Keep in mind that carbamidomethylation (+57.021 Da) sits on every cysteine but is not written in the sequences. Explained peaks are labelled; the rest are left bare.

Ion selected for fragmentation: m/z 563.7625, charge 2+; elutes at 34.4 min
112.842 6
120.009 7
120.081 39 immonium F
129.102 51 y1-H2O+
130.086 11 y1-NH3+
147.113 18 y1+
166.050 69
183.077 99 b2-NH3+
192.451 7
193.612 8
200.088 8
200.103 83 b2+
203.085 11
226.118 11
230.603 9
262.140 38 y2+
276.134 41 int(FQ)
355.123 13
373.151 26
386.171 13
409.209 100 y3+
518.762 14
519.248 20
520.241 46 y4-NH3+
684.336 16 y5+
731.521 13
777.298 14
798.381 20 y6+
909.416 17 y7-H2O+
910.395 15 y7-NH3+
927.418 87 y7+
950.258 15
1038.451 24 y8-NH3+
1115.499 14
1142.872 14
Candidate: AQENFQFDK, 0.99
Modified residues: none
Theoretical neutral mass: 1125.5091 Da
Order not shown by the fragments: A1-Q2, F5-Q6

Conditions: Sample: Homo sapiens. Ion dissociation was performed by HCD.